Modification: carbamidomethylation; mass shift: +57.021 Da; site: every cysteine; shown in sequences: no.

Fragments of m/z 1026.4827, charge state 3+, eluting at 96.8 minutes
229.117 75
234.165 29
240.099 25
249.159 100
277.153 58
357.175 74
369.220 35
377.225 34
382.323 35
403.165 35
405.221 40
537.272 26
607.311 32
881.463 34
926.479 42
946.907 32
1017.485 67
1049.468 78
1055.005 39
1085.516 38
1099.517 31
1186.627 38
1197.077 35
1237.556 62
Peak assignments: {"537.27": "y4", "1085.52": "y9", "1049.47": "y19++", "229.12": "b2 +VE", "357.18": "b3 +Q", "1197.08": "y22-H2O++", "405.22": "internal-PAVH"}
Leading candidate: VEQYFLSIPAVHSTDAM[Oxidation]SGMNFVFNTR (60%)

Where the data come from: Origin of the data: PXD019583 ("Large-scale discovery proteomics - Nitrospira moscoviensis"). The sample was obtained from Nitrospira moscoviensis. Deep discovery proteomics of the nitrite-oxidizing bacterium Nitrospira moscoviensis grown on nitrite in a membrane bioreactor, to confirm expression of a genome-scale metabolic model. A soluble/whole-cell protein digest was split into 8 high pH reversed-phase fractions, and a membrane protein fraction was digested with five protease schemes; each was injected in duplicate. Conditions of this sample: run type: fraction series; strain: M-1; genome: NZ_CP011801.1; material: cells; medium: NOB mineral salts medium with nitrite; setting: membrane bioreactor, steady state; extract: soluble protein fraction, high pH reversed-phase fractionated; fraction: high pH fraction 8. The digest was prepared with trypsin. Instrument used: Q Exactive.